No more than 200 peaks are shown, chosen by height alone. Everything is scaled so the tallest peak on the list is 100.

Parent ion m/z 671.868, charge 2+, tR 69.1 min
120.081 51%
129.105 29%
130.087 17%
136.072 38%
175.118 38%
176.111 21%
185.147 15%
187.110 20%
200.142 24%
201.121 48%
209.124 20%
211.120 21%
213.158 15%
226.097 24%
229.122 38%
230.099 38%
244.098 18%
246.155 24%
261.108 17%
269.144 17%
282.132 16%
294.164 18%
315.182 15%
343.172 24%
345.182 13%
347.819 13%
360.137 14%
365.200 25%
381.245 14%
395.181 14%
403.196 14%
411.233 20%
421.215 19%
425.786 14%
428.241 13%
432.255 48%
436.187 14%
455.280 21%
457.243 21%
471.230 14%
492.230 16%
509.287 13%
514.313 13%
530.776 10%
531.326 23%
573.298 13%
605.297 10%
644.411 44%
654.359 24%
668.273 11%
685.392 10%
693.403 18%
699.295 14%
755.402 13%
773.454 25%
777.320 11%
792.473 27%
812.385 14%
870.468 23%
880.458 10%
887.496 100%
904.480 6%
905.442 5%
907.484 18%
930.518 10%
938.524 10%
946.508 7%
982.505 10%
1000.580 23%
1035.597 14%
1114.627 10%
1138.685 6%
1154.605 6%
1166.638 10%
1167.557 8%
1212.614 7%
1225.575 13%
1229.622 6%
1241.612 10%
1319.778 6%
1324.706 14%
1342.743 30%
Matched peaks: y1 (175.12); a2 (201.12); b2 (229.12); y2 (246.16); y4 (432.26); y5 (531.33); y6 (644.41); y7 (773.45); y8-NH3 (870.47); y8 (887.50); y9 (1000.58); y10 (1114.63); y11-NH3 (1212.61); precursor (1342.74)
Sequence: LDNLNELVSVAR
Match confidence: 99%
Lower-ranked matches: n/a
Mods: none
Monoisotopic mass: 1341.7252 Da
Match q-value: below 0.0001
Source protein: ATP-dependent DNA helicase (Cgl0854, Q8NS28)
Location: 532-543
Species: Corynebacterium glutamicum
Precursor neutral mass: 1341.721 Da
Residues the ladder does not order: L1-D2, S9-V10

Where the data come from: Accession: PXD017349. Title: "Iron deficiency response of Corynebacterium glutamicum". Organism(s): Corynebacterium glutamicum ATCC 13032. The study examines how the soil bacterium Corynebacterium glutamicum adjusts its proteome to iron limitation during growth in glucose minimal medium. Wild-type cells were grown with regular (36 µM) or low (1 µM) iron in biological triplicates, with technical replicates, and harvested in late exponential phase. They were analysed by shotgun nanoLC-MS/MS and SWATH-MS quantification. Sample conditions: strain: ATCC 13032; genotype: wild type; material: cells; medium: glucose minimal medium; time: late exponential phase; treatment: regular iron; dose: 36 µM iron. Proteolysis: trypsin. The measurements were made on TripleTOF 6600.